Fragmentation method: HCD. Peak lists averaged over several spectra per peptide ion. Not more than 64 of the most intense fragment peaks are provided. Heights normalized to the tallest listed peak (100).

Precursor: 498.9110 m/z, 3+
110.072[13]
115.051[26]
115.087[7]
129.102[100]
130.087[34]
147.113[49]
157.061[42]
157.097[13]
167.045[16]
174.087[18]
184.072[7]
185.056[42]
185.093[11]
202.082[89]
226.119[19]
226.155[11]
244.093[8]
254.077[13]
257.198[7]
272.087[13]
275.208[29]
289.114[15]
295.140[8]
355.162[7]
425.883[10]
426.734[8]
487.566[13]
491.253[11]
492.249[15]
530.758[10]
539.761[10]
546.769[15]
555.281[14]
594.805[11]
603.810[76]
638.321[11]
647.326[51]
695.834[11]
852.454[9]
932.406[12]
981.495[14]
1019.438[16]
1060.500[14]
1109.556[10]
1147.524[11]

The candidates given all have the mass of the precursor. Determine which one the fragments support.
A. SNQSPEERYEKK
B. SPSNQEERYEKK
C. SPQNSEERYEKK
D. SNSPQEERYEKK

SNSPQEERYEKK, option D. Count of matched b and y ions: 9 for A, 9 for B, 7 for C and 12 for D.

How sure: very strong, 99%
Annotation: y(1) (147.113), y(2) (275.208), y(6) (852.454), y(6)^2+ (426.734), y(7) (981.495), y(7)^2+ (491.253), y(8) (1109.556), y(8)^2+ (555.281), y(9)^2+ (603.810), y(10)^2+ (647.326), b(2) (202.082), b(3) (289.114), y(1)-H2O (129.102), y(1)-NH3 (130.087), y(2)-H2O (257.198), y(8)-NH3^2+ (546.769), y(9)-H2O^2+ (594.805), y(10)-H2O^2+ (638.321), y(11)-NH3^2+ (695.834), b(2)-H2O (184.072), b(2)-NH3 (185.056), b(3)-NH3 (272.087), a(2) (174.087), int(SP-CO) (157.097), int(SP) (185.093), int(PQ) (226.119), int(PQE) (355.162)